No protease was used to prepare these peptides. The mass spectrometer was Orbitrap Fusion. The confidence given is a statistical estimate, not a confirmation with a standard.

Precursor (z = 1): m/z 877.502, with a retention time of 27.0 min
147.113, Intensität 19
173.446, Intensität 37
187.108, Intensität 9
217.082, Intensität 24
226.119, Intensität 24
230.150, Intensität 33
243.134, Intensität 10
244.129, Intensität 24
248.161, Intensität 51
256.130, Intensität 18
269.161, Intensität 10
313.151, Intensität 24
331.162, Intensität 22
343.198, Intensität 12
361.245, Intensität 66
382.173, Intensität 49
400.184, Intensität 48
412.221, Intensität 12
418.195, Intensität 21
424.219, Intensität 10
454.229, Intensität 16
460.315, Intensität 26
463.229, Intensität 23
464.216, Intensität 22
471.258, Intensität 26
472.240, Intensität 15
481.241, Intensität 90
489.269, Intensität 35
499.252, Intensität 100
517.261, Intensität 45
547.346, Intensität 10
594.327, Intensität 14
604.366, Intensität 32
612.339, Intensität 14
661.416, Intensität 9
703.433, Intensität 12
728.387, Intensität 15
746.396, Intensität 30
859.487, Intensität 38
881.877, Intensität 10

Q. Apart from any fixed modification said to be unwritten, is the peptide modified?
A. None to report.

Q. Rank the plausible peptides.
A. SSVGSVITK
Confidence: 99%

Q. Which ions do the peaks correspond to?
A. 499.252 [b6-H2O]; 361.245 [y3]; 248.161 [y2]; 400.184 [b5-H2O]; 517.261 [b6]; 859.487 [precursor-H2O]; 489.269 [a6]; 230.150 [y2-H2O]; 604.366 [y6]; 460.315 [y4]; 313.151 [b4-H2O]; 244.129 [internal SVG]; 226.119 [internal SVG-H2O]; 331.162 [b4]; 418.195 [b5]; 147.113 [y1]; 612.339 [b7-H2O]; 703.433 [y7]; 343.198 [internal VGSV]; 547.346 [y5]; 187.108 [internal SV]

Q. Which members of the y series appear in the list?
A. y1, y2, y3, y4, y5, y6 and y7.

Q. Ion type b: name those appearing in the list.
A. b4, b5 and b6.

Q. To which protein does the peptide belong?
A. Tumor protein D52 (TPD52, P55327), residues 155 to 163.

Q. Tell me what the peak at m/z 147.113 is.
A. At m/z 147.113 the ion is y1, which denotes the last residue (K), charge 1+.